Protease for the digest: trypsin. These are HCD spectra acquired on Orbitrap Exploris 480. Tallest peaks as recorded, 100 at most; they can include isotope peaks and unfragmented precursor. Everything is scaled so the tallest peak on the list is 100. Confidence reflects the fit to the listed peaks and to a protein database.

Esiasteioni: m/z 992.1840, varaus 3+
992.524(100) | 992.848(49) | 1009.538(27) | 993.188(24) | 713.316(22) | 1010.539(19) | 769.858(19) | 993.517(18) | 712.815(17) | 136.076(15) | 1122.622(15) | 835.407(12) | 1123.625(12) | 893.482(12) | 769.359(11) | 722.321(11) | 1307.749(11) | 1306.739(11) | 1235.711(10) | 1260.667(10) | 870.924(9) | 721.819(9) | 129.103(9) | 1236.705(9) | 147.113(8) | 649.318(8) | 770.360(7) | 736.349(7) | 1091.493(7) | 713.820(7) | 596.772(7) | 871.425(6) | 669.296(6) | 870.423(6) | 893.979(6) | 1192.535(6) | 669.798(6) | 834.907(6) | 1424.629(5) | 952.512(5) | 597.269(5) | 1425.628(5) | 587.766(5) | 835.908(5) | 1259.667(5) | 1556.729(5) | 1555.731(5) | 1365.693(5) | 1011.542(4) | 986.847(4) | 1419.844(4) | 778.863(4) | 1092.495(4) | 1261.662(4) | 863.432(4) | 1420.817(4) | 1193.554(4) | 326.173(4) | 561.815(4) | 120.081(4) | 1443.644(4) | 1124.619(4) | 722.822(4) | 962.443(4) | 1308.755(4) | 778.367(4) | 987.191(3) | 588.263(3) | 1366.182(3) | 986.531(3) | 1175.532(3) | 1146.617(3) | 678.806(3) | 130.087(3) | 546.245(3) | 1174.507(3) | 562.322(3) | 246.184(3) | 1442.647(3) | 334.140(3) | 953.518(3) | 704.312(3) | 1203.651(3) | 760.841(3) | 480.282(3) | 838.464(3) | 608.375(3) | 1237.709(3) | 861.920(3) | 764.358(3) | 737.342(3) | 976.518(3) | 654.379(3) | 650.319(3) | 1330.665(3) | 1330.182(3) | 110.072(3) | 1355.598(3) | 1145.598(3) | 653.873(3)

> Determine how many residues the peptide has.
Residues: 26.

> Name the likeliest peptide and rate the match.
RVFMDSPEETYSLLALIGNTEKYAVK 0.99

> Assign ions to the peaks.
147.113	y1+
246.184	y2+
480.282	y4+
608.375	y5+
838.464	y7+
952.512	y8+
1009.538	y9+
1122.622	y10+
561.815	y10++
1235.711	y11+
1306.739	y12+
653.873	y12++
1419.844	y13+
649.318	b5+
736.349	b6+
962.443	b8+
1091.493	b9+
546.245	b9++
1192.535	b10+
596.772	b10++
1355.598	b11+
1442.647	b12+
721.819	b12++
1555.731	b13+
778.367	b13++
834.907	b14++
870.423	b15++
129.103	y1-H2O+
130.087	y1-NH3+
1174.507	b10-H2O+
587.766	b10-H2O++
669.296	b11-H2O++
1424.629	b12-H2O+
712.815	b12-H2O++
713.316	b12-NH3++
769.359	b13-H2O++
769.858	b13-NH3++
861.920	b15-NH3++
120.081	Imm-F
136.076	Imm-Y
562.322	y10++ iso1
588.263	b10-H2O++ iso1
597.269	b10++ iso1
650.319	b5+ iso1
654.379	y12++ iso1
669.798	b11-H2O++ iso1
713.820	b12-NH3++ iso1
722.321	b12++ iso1
722.822	b12++ iso2
770.360	b13-NH3++ iso1
778.863	b13++ iso1
870.924	b15++ iso1
871.425	b15++ iso2
953.518	y8+ iso1
1010.539	y9+ iso1
1011.542	y9+ iso2
1092.495	b9+ iso1
1123.625	y10+ iso1
1124.619	y10+ iso2
1236.705	y11+ iso1
1237.709	y11+ iso2
1307.749	y12+ iso1
1308.755	y12+ iso2
1425.628	b12-H2O+ iso1
1443.644	b12+ iso1
1556.729	b13+ iso1

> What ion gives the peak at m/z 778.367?
It is b13++ at m/z 778.367: the first 13 residues (RVFMDSPEETYSL), charge 2+.

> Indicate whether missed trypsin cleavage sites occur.
2, C-terminal to R1 and K22.